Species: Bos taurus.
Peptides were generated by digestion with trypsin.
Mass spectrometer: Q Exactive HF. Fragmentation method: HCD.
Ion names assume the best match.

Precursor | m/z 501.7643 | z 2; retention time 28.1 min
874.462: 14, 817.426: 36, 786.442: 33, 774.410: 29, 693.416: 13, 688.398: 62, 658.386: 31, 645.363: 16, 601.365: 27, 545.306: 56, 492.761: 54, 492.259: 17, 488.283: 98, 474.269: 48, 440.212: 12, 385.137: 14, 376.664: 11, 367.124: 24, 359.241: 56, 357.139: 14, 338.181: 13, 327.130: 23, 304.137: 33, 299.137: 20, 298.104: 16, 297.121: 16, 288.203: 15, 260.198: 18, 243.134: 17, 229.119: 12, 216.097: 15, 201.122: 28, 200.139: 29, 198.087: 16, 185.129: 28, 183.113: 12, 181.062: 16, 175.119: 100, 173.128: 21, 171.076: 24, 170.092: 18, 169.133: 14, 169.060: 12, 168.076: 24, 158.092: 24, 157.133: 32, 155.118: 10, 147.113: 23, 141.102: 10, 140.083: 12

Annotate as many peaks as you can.
175.119: y1 +R; 288.203: y2 +L; 359.241: y3 +A; 488.283: y4 +E; 601.365: y5 +L; 688.398: y6 +S; 874.462: y8 +GE; 168.076: b2-H2O; 169.060: b2-NH3; 297.121: b3-H2O; 298.104: b3-NH3; 385.137: b4-NH3; 158.092: a2; 492.761: prec-H2O^2; 157.133: int. AL-CO; 173.128: int. SL-CO; 183.113: int. SL-H2O; 185.129: int. AL; 201.122: int. SL; 243.134: int. LE

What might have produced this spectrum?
{"QGESLEALR": "almost certain"}

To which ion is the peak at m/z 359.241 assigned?
m/z 359.241: y3, the last 3 residues (ALR), charge 1+.

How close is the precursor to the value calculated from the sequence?
The m/z calculates to 501.7644, so the error is -0.1 ppm.

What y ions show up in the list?
y1, y2, y3, y4, y5, y6 and y8.